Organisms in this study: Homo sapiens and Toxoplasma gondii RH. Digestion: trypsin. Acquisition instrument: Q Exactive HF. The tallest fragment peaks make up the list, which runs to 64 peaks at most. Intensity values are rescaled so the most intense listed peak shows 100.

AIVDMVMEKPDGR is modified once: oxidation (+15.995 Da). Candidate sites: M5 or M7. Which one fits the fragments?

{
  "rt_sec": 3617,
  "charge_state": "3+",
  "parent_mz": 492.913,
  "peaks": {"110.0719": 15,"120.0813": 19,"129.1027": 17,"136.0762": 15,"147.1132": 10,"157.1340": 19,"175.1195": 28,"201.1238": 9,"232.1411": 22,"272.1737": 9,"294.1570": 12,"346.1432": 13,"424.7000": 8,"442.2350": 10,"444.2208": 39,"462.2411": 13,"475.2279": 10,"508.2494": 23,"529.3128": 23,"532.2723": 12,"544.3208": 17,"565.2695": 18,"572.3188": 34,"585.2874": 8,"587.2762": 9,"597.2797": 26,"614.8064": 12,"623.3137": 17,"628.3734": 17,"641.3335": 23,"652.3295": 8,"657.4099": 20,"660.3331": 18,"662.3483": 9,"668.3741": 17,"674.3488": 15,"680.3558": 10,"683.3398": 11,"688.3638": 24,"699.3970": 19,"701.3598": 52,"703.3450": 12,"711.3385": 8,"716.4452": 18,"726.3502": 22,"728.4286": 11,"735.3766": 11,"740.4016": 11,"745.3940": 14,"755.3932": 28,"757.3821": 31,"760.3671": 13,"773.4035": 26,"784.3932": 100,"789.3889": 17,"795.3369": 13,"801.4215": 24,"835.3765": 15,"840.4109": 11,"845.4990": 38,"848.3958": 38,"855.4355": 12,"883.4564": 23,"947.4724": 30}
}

The position is M7, as in AIVDMVM(ox)EKPDGR. Judged by y(7)++ at 424.7000, y(7) at 848.3958 and y(8) at 947.4724, the fit is to M7 and not to M5.

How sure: very high
Ions assigned: 157.1340 is a(2) | 175.1195 is y(1) | 232.1411 is y(2) | 346.1432 is int(VDM) | 424.7000 is y(7)++ | 444.2208 is y(4) | 508.2494 is b(9)-H2O++ | 572.3188 is y(5) | 701.3598 is y(6) | 703.3450 is y(12)++ | 784.3932 is y(7)-CH4SO | 848.3958 is y(7) | 947.4724 is y(8)